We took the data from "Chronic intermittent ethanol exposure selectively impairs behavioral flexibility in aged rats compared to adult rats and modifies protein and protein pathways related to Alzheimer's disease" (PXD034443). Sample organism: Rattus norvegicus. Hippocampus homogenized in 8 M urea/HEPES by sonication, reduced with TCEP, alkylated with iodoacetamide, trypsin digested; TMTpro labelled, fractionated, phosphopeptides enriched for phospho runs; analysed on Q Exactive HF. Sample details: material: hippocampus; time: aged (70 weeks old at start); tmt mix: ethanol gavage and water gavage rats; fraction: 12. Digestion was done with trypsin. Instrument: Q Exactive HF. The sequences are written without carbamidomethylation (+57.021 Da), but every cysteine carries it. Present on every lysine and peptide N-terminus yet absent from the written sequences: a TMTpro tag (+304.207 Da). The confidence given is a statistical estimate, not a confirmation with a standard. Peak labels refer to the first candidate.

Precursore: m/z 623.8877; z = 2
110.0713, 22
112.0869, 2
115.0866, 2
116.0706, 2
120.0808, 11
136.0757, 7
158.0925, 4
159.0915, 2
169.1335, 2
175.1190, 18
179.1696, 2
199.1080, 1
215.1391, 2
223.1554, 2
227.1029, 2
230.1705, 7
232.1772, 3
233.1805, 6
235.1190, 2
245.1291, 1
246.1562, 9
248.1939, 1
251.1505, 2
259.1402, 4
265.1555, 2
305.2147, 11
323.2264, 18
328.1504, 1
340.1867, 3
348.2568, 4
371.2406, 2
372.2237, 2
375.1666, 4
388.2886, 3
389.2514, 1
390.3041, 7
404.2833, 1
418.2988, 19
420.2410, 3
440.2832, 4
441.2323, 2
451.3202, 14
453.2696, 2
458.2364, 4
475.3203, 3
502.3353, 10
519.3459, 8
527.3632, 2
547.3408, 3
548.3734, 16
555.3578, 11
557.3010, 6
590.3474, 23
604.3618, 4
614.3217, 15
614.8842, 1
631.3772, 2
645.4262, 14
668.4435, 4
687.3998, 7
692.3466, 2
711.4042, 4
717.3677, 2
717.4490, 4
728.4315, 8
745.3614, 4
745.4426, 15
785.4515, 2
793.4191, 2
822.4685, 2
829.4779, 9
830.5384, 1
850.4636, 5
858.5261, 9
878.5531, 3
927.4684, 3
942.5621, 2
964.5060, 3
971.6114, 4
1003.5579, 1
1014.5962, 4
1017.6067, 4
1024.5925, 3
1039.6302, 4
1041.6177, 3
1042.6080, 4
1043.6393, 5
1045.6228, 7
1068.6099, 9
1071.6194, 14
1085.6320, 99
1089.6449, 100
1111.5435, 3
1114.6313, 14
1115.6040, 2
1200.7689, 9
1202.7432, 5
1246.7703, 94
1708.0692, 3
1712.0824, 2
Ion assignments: {"175.1190": "y1 +R", "389.2514": "y3 +LT", "502.3353": "y4 +L", "631.3772": "y5 +E", "728.4315": "y6 +P", "829.4779": "y7 +T", "418.2988": "b1 +I", "519.3459": "b2 +T", "745.4426": "b4 +PE", "858.5261": "b5 +L", "971.6114": "b6 +L", "158.0925": "y1-17", "259.1402": "y2-17", "371.2406": "y3-18", "372.2237": "y3-17", "711.4042": "y6-17", "390.3041": "a1", "717.4490": "a4", "614.8842": "precursor-18^2+", "1246.7703": "precursor", "112.0869": "imm. R-17", "305.2147": "cleaved tag"}
Ranked matches:
#1 ITPELLTR	0.99
Formula: C50[13C]7H100N12[15N]2O16 | Matched intensity: 29% | Backbone bonds with an ion: 7 of 7 | From protein: Hexokinase-1 (Hk1, P05708) | Taxon: Rattus norvegicus | Residues whose order the peaks leave open: none